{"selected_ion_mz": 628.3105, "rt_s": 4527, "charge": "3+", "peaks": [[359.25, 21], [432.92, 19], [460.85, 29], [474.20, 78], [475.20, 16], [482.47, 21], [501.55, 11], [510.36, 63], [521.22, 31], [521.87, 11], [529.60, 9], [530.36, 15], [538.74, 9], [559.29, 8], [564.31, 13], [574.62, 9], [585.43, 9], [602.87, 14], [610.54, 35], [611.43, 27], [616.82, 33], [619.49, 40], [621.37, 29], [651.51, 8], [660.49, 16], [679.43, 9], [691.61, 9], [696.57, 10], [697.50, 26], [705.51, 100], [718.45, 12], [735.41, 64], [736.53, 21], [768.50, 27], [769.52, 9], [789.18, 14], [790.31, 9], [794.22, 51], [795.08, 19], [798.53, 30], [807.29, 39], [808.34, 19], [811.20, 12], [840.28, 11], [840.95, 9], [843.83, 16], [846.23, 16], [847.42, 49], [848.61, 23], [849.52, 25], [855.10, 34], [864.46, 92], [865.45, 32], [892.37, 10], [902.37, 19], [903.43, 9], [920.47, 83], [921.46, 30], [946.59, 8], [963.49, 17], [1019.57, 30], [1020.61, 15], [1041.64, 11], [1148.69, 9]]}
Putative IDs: {"VSFTEDQLVENFDALR": 0.99}
Modified residues: none; Elemental formula: C83H127N21O29; Calculated mass: 1881.9109 Da; Share of listed intensity explained: 64%; Bond coverage: 12 of 15; Precursor neutral mass: 1881.910 Da; Stretches of unproven order: S2-E5
What each peak is:
mz,ion
705.51,b(12)^2
864.46,y(7)
920.47,b(8)
474.20,y(4)
735.41,y(6)
510.36,b(9)^2
847.42,y(7)-17
807.29,b(7)
855.10,b(15)^2
865.45,y(7) 13C
798.53,b(14)^2
921.46,b(8) 13C
1019.57,b(9)
621.37,y(5)
460.85,b(8)^2
848.61,y(7)-17 13C
736.53,y(6) 13C
359.25,y(3)
482.47,y(8)^2
808.34,b(7) 13C
432.92,y(7)^2
963.49,y(8)
660.49,y(11)^2
475.20,y(4) 13C
1020.61,b(9) 13C
602.87,y(10)^2
564.31,b(5)
892.37,y(15)^2
538.74,y(9)^2
679.43,b(6)
1148.69,b(10)

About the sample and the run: Proteolysis: trypsin. Acquisition details: instrument LTQ Orbitrap Velos, fragmentation CID. Fragment tolerance: 0.5 m/z.